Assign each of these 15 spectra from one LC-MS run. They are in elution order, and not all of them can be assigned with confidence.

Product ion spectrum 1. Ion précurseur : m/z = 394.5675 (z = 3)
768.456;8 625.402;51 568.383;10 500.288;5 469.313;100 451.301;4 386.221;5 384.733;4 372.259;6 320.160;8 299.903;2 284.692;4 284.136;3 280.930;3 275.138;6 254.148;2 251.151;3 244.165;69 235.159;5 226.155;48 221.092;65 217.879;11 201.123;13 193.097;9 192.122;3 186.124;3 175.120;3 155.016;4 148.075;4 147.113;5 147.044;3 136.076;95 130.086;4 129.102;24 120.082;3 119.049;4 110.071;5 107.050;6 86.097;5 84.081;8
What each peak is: [(147.113, "y1 +K"), (244.165, "y2 +P"), (251.151, "y5++ +GLS"), (768.456, "y8 +LGP"), (384.733, "y8++"), (186.124, "b2 +KG"), (129.102, "y1-H2O"), (130.086, "y1-NH3"), (226.155, "y2-H2O"), (84.081, "immonium K-NH3"), (86.097, "immonium L/I")]
Proposed peptide: KGDLLGPGLSPK, probability 0.80
Another precursor seems to contribute: YGVPKPK (2+, m/z 394.74): b2 221.092, b3 320.160, y3 372.259, y4 469.313, y5 568.383, y6 625.402

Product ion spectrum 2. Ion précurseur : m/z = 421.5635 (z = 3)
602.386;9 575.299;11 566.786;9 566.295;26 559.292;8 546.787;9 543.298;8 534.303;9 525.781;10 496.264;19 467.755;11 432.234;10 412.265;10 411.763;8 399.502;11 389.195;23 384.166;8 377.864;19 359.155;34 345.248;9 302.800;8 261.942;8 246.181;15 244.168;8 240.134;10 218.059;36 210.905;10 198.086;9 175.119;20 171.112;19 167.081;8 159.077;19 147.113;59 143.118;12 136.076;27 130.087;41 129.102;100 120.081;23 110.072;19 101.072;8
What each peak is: [(147.113, "y1 +K"), (246.181, "y2 +V"), (345.248, "y3 +V"), (602.386, "y5 +EK"), (432.234, "y7++ +NM[Oxidation]"), (467.755, "y8++ +A"), (496.264, "y9++ +G"), (546.787, "y10++ +T"), (575.299, "y11++ +G"), (171.112, "b2 +LG"), (129.102, "y1-H2O"), (130.087, "y1-NH3"), (543.298, "y11-CH4SO++"), (566.295, "y11-H2O++"), (566.786, "y11-NH3++"), (143.118, "a2"), (244.168, "a3")]
Proposed peptide: LGTGANM[Oxidation]EKVVK, probability 0.99
Mods: oxidation on M7
Precursor mass error: -1.1 ppm
Explained intensity: 52%
Bonds covered: 9 of 11
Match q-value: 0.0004
Residues the ladder does not order: N6-M7, E8-K9

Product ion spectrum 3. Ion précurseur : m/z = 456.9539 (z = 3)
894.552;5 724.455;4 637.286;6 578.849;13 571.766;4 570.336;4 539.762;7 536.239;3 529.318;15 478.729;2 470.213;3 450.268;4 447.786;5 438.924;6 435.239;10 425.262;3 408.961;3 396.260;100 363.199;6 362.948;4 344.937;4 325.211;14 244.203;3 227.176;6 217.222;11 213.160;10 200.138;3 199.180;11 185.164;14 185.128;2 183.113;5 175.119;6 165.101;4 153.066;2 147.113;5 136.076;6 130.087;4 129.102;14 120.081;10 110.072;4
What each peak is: [(175.119, "y1 +R"), (724.455, "y6"), (894.552, "y8 +GL"), (447.786, "y8++"), (529.318, "y9++ +Y"), (578.849, "y10++ +V"), (213.160, "b2 +VL"), (570.336, "y10-NH3++"), (185.164, "a2"), (110.072, "immonium H"), (136.076, "immonium Y")]
Proposed peptide: VLVYGLGHKVKR, probability 0.90
Mods: none
Precursor mass error: -0.2 ppm
Explained intensity: 25%
Bonds covered: 5 of 11
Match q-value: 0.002
Residues the ladder does not order: V1-L2, G5-L6, G7-K11

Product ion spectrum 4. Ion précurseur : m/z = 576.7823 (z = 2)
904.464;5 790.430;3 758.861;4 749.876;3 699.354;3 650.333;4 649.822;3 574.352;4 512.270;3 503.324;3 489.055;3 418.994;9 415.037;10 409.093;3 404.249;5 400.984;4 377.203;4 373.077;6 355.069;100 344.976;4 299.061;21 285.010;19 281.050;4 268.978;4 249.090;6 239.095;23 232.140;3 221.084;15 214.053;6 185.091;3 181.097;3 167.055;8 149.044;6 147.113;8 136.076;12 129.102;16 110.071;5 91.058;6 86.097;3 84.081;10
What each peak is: [(147.113, "y1 +K"), (404.249, "y4 +SGL"), (574.352, "y6 +AV"), (790.430, "y8 +SE"), (904.464, "y9 +N"), (249.090, "b2 +TM[Oxidation]"), (129.102, "y1-H2O"), (185.091, "b2-CH4SO"), (84.081, "immonium K-NH3"), (86.097, "immonium L/I")]
Proposed peptide: TM[Oxidation]NSEAVSGLK, probability 0.90
Mods: oxidation on M2
Precursor mass error: +0.7 ppm
Explained intensity: 17%
Bonds covered: 5 of 10
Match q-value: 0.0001
Residues the ladder does not order: T1-M2, S4-E5, A6-V7, S8-L10

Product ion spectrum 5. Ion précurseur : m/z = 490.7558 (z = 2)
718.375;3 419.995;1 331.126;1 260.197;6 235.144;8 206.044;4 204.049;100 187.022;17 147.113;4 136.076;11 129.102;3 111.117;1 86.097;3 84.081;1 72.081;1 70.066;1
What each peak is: [(147.113, "y1 +K"), (718.375, "y6"), (129.102, "y1-H2O"), (235.144, "a2"), (72.081, "immonium V"), (84.081, "immonium K-NH3"), (86.097, "immonium L/I"), (136.076, "immonium Y")]
Proposed peptide: YVDTNLQK, probability 0.90
Mods: none
Precursor mass error: -0.4 ppm
Explained intensity: 21%
Bonds covered: 2 of 7
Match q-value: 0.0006
Residues the ladder does not order: Y1-V2, D3-Q7

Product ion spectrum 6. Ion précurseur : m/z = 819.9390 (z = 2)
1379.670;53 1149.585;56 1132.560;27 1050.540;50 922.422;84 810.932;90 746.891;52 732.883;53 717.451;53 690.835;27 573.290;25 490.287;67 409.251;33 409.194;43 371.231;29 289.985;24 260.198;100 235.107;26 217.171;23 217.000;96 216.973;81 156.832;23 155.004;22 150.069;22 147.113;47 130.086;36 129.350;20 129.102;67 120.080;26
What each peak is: [(147.113, "y1 +K"), (260.198, "y2 +L"), (490.287, "y4 +TE"), (717.451, "y6 +KV"), (235.107, "b2 +FS"), (922.422, "b8"), (1050.540, "b9 +K"), (1149.585, "b10 +V"), (1379.670, "b12 +TE"), (746.891, "b13++ +L"), (129.102, "y1-H2O"), (130.086, "y1-NH3"), (371.231, "y3-H2O"), (1132.560, "b10-NH3"), (810.932, "prec-H2O++"), (120.080, "immonium F")]
Proposed peptide: FSVSRTEDKVTELK, probability 0.90
Mods: none
Precursor mass error: +0.6 ppm
Explained intensity: 64%
Bonds covered: 6 of 13
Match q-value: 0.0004
Residues the ladder does not order: F1-S2, V3-D8, T11-E12

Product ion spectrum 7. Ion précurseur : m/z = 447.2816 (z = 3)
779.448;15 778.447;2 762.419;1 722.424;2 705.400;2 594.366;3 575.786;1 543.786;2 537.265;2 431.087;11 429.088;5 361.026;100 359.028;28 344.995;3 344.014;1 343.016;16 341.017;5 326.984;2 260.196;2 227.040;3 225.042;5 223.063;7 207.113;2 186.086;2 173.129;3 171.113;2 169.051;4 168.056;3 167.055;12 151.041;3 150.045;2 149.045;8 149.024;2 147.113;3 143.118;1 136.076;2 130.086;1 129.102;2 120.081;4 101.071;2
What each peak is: [(147.113, "y1 +K"), (260.196, "y2 +L"), (129.102, "y1-H2O"), (130.086, "y1-NH3"), (173.129, "a2")]
Proposed peptide: TVANVTVKGPILK, probability 0.60

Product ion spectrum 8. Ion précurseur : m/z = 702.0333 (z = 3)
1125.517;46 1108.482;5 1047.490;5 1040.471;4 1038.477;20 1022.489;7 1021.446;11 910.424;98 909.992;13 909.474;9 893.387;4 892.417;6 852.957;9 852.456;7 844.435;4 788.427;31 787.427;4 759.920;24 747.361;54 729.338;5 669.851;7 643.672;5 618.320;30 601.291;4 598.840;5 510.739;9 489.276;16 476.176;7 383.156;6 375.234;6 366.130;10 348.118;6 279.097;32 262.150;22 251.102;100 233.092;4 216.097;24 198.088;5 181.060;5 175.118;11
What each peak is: [(175.118, "y1 +R"), (598.840, "y10++"), (759.920, "y13++ +PPQ"), (788.427, "y14++ +G"), (852.456, "y15++ +Q"), (909.474, "y16++ +N"), (852.957, "y15++ M+1")]
Proposed peptide: ASQNQGPPQPRDVALLQER, probability 0.90
Mods: none
Precursor mass error: -1.9 ppm
Explained intensity: 14%
Bonds covered: 6 of 18
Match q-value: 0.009
Residues the ladder does not order: A1-Q3, P7-Q9, P10-E18
Another precursor seems to contribute: DYSQYEENISR (2+, m/z 702.31): y2 262.150, b2 279.097, b3 366.130, y3 375.234, y4 489.276, y5 618.320, y6 747.361, y7 910.424, y8 1038.477, y9 1125.517

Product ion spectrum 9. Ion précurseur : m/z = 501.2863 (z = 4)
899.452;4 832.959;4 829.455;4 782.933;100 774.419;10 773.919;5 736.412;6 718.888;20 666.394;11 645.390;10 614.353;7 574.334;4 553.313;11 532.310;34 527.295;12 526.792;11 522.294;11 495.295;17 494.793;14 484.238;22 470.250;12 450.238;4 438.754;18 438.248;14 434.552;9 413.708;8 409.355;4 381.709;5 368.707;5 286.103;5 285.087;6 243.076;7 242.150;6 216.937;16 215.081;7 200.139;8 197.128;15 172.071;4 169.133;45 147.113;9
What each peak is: [(147.113, "y1 +K"), (553.313, "y4 +YSR"), (666.394, "y5 +I"), (829.455, "y6 +Y"), (782.933, "y13++"), (522.294, "y13+++"), (242.150, "b3 +AGI"), (774.419, "y13-NH3++"), (574.334, "b7-H2O")]
Proposed peptide: AGIPVPGRTPNLYIYSRK, probability 0.90
Mods: none
Precursor mass error: +0.1 ppm
Explained intensity: 32%
Bonds covered: 6 of 17
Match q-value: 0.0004
Residues the ladder does not order: A1-I3, P4-V5, P6-L12, Y15-R17

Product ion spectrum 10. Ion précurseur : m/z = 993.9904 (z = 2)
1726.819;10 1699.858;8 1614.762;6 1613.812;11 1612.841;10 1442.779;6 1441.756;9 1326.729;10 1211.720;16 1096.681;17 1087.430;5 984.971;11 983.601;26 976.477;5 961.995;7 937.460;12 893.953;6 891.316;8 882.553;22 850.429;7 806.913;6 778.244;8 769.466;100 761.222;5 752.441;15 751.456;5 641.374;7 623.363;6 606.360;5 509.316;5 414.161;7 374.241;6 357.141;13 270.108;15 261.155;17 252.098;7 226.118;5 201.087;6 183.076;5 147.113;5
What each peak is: [(147.113, "y1 +K"), (261.155, "y2 +N"), (374.241, "y3 +I"), (769.466, "y7"), (882.553, "y8 +I"), (983.601, "y9 +T"), (1096.681, "y10 +L"), (1211.720, "y11 +D"), (606.360, "y11++"), (1326.729, "y12 +D"), (1441.756, "y13 +D"), (1612.841, "y15 +GN"), (806.913, "y15++"), (1699.858, "y16 +S"), (850.429, "y16++"), (893.953, "y17++ +S"), (937.460, "y18++ +S"), (201.087, "b2 +[Acetyl]-AS"), (1726.819, "b17"), (752.441, "y7-NH3"), (183.076, "b2-H2O"), (270.108, "b3-H2O"), (357.141, "b4-H2O"), (414.161, "b5-H2O"), (1087.430, "b11-H2O"), (984.971, "prec-H2O++"), (509.316, "PRAAI internal"), (623.363, "PRAAIN internal")]
Proposed peptide: [Acetyl]-ASSSGNDDDLTIPRAAINK, probability 0.99
Mods: acetylation on the N-terminus
Precursor mass error: +0.4 ppm
Explained intensity: 83%
Bonds covered: 14 of 18
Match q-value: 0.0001
Residues the ladder does not order: G5-N6, P13-A16

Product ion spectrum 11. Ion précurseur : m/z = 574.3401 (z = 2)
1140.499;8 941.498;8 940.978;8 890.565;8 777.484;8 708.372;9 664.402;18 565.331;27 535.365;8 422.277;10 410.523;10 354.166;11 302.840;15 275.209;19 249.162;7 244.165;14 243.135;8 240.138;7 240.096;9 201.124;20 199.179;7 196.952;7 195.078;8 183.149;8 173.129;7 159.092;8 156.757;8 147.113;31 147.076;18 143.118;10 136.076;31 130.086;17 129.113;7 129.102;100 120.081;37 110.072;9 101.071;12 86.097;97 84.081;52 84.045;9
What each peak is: [(147.113, "y1 +K"), (275.209, "y2 +K"), (422.277, "y3 +F"), (535.365, "y4 +L"), (664.402, "y5 +E"), (777.484, "y6 +L"), (890.565, "y7 +L"), (129.102, "y1-H2O"), (130.086, "y1-NH3"), (240.096, "b2-H2O"), (354.166, "b3-NH3"), (101.071, "a1"), (565.331, "prec-H2O++"), (243.135, "EL internal"), (84.045, "immonium E-H2O"), (84.081, "immonium K-NH3"), (86.097, "immonium L/I"), (120.081, "immonium F")]
Proposed peptide: QELLELFKK, probability 0.99
Mods: none
Precursor mass error: +0.7 ppm
Explained intensity: 67%
Bonds covered: 7 of 8
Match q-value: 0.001
Residues the ladder does not order: Q1-E2

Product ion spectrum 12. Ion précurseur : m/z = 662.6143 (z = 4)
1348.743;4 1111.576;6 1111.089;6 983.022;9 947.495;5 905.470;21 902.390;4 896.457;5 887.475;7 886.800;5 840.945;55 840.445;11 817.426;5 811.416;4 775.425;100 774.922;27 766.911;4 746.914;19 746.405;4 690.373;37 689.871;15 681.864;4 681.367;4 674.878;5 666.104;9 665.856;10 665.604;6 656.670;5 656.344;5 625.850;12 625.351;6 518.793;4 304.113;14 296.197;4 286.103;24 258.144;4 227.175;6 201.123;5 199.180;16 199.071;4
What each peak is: [(1348.743, "y13"), (674.878, "y13++"), (947.495, "y17++"), (983.022, "y18++ +A"), (1111.089, "y21++ +GAQ"), (227.175, "b2 +LL"), (201.123, "y2-NH3"), (296.197, "b3-H2O"), (689.871, "b13-H2O++"), (690.373, "b13-NH3++"), (199.180, "a2"), (258.144, "SLG internal")]
Proposed peptide: LLSLGAQANFFHPEKGTTPLHVAAK, probability 0.60

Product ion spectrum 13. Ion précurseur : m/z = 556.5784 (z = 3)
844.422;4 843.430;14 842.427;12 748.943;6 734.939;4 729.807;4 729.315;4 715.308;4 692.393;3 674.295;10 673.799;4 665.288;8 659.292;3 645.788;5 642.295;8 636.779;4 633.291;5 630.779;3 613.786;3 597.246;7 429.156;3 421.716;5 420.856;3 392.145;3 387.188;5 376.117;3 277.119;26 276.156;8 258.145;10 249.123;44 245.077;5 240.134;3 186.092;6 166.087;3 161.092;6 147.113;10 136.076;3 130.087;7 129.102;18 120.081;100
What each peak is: [(147.113, "y1 +K"), (276.156, "y2 +E"), (240.134, "b2 +[Gln->pyro-Glu]-QK"), (249.123, "b4++ +EQ"), (597.246, "b9++"), (129.102, "y1-H2O"), (130.087, "y1-NH3"), (258.145, "y2-H2O"), (387.188, "y3-NH3"), (136.076, "immonium Y")]
Proposed peptide: [Gln->pyro-Glu]-QKEQQEYM[Oxidation]EAQEK, probability 0.90
Mods: cyclisation to pyroglutamate on the N-terminus and oxidation on M8
Precursor mass error: -0.7 ppm
Explained intensity: 30%
Bonds covered: 5 of 12
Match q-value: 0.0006
Residues the ladder does not order: Q1-K2, E3-Q4, Q5-E9, A10-Q11

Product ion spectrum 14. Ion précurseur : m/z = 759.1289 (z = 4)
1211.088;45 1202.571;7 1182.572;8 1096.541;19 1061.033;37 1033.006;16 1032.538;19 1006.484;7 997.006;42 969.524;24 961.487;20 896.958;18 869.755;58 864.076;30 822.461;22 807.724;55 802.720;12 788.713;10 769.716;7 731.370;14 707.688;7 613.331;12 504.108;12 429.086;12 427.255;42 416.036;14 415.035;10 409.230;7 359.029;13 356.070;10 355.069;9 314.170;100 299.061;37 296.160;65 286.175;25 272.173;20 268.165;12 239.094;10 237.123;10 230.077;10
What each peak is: [(272.173, "y2 +PR"), (409.230, "y3 +H"), (822.461, "y7"), (969.524, "y8 +F"), (896.958, "y15++"), (961.487, "y16++ +E"), (997.006, "y17++ +A"), (1032.538, "y18++ +A"), (1061.033, "y19++ +G"), (707.688, "y19+++"), (1096.541, "y20++ +A"), (731.370, "y20+++"), (769.716, "y21+++ +D"), (1182.572, "y22++ +G"), (788.713, "y22+++"), (1211.088, "y23++ +G"), (807.724, "y23+++"), (869.755, "y24+++ +W"), (314.170, "b3 +[Acetyl]-ASL"), (427.255, "b4 +L"), (613.331, "b5 +W"), (1033.006, "b20++"), (1202.571, "y23-NH3++"), (296.160, "b3-H2O"), (286.175, "a3"), (230.077, "GGD internal")]
Proposed peptide: [Acetyl]-ASLLWGGDAGAAESERLNSHFSNLVHPR, probability 0.99
Mods: acetylation on the N-terminus
Precursor mass error: +0.4 ppm
Explained intensity: 78%
Bonds covered: 15 of 27
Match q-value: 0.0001
Residues the ladder does not order: A1-L3, S14-H20, S22-V25, P27-R28

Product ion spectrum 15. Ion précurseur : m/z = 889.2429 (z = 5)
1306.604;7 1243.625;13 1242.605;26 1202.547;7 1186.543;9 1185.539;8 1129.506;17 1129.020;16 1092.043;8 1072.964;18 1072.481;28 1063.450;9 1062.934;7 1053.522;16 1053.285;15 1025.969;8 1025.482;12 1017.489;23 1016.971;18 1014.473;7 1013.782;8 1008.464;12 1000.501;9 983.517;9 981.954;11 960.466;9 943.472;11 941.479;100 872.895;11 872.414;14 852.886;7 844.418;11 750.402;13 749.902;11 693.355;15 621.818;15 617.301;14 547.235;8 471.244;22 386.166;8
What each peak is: [(1242.605, "y11"), (621.818, "y11++"), (1016.971, "b18++"), (844.418, "b23+++"), (943.472, "y8-NH3"), (1000.501, "y9-NH3"), (1202.547, "b10-NH3"), (1008.464, "b18-NH3++"), (1306.604, "b24-H2O++")]
Proposed peptide: QFYHSIQDLSGGSRQQEAPSNLSVNELLTPQGPSPFTQQR, probability 0.60

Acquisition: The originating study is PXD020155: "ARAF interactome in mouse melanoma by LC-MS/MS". Taxon: Mus musculus. Sample conditions: strain: NRAS-mutated mouse melanoma cells; material: cultured melanoma cells; medium: HAM F-12 with 10% fetal bovine serum; extract: anti-ARAF immunoprecipitation, on-bead tryptic digest. Proteolysis: trypsin. Note that the data were acquired on Q Exactive HF-X with HCD fragmentation.